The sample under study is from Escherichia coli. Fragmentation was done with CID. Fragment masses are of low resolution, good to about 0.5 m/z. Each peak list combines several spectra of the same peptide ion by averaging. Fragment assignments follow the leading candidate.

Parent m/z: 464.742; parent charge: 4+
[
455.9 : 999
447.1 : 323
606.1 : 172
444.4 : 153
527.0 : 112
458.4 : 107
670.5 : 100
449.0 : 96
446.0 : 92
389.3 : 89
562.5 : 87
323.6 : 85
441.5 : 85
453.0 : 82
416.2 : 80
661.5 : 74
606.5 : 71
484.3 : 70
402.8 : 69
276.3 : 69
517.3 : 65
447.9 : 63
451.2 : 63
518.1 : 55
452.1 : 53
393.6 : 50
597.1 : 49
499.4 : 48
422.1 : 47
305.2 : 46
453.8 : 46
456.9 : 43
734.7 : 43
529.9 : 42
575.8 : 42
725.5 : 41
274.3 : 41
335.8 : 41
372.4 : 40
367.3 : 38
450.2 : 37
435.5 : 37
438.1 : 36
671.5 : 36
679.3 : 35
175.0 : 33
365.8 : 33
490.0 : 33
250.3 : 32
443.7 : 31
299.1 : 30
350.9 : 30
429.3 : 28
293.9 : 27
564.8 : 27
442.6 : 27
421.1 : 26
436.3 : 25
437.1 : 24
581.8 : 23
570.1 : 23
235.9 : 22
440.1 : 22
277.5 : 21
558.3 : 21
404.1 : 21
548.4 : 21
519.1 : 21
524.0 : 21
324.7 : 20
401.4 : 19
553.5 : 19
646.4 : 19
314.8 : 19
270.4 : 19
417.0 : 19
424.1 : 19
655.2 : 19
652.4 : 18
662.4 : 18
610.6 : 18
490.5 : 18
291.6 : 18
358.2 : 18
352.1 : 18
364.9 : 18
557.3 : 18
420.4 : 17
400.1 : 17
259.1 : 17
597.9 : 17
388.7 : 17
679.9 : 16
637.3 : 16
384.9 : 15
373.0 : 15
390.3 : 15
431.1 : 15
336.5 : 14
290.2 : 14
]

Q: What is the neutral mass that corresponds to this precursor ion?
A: M = (m/z − 1.00728) × 4 = 1854.939 Da.

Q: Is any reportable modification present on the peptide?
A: Yes. Mods: oxidation on M5.

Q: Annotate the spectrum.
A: 276.3 y2, 389.3 y3, 517.3 y4, 527.0 y9++, 562.5 y10++, 323.6 b5++ or y5++, 606.1 y11++ or b11++, 670.5 b12++ or y12-H2O++, 390.3 y3 13C

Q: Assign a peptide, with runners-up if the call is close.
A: IRTQM[Oxidation]SAAHTPEQITR (confidence 0.99)

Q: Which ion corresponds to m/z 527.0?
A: m/z 527.0 is assigned as y9++, that is, the last 9 residues (AHTPEQITR), charge 2+.